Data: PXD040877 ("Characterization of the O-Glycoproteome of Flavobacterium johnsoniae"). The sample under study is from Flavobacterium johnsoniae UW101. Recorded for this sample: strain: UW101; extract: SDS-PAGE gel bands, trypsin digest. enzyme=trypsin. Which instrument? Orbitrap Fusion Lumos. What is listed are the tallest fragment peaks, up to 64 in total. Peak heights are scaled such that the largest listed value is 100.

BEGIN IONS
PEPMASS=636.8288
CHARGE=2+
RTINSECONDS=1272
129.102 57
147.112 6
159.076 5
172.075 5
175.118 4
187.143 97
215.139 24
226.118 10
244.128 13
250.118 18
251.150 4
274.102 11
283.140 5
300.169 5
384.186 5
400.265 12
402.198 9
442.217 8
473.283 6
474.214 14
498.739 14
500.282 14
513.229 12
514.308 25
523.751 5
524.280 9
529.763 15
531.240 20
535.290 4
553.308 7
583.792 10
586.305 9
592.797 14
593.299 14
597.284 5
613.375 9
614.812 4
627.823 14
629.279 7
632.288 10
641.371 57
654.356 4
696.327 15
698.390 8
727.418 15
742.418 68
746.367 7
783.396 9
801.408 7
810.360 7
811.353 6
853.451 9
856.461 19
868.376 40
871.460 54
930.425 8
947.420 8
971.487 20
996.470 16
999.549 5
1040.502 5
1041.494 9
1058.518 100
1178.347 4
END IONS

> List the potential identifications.
* TLSDENVNPRK	0.99

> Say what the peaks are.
{"129.10": "y1-H2O", "147.11": "y1", "187.14": "a2", "215.14": "b2", "400.27": "y3", "514.31": "y4", "529.76": "y9²⁺", "586.31": "y10²⁺", "613.38": "y5", "627.82": "precursor-H2O²⁺", "727.42": "y6", "856.46": "y7", "971.49": "y8", "1040.50": "y9-H2O", "1041.49": "y9-NH3", "1058.52": "y9"}
Further peaks fit a co-eluting peptide: NYKGDGDSVYR [z=2] - y1 175.12, y4 524.28, y6 696.33, y7 811.35, y8 868.38, y9 996.47